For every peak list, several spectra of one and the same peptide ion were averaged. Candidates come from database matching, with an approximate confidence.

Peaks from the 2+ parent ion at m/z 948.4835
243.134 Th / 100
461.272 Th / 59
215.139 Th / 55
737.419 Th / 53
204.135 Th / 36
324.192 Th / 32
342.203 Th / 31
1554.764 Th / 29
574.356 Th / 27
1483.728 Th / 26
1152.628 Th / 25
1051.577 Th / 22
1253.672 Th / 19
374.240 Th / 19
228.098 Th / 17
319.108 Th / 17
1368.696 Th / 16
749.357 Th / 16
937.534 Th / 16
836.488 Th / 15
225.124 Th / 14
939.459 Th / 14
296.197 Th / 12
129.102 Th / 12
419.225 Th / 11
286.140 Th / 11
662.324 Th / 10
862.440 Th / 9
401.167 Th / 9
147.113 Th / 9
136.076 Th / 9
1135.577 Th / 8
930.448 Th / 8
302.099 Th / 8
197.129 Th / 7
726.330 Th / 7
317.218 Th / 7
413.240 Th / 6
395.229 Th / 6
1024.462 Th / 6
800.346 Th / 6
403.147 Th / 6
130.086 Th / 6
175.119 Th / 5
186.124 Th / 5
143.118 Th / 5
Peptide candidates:
#1 ELVADDTTNTVYISGIGK - firm
Mods: none
Theoretical neutral mass: 1894.9524 Da
Share of listed intensity explained: 82%
Bond coverage: 16 of 17
Stretches of unproven order: E1-L2
Peaks accounted for: 129.102 is y1-H2O+, 130.086 is y1-NH3+, 136.076 is imm Y, 147.113 is y1+, 186.124 is y2-H2O+, 204.135 is y2+, 215.139 is a2+, 225.124 is b2-H2O+, 243.134 is b2+, 286.140 is internal-VAD, 302.099 is internal-ADD, 317.218 is y3+, 324.192 is b3-H2O+, 342.203 is b3+, 374.240 is y4+, 395.229 is b4-H2O+, 401.167 is internal-VADD, 403.147 is internal-ADDT, 413.240 is b4+, 461.272 is y5+, 574.356 is y6+, 726.330 is b7-H2O+, 737.419 is y7+, 836.488 is y8+, 937.534 is y9+, 1051.577 is y10+, 1152.628 is y11+, 1253.672 is y12+, 1368.696 is y13+, 1483.728 is y14+, 1554.764 is y15+

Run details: The sample material stems from Escherichia coli. Fragmentation used: HCD.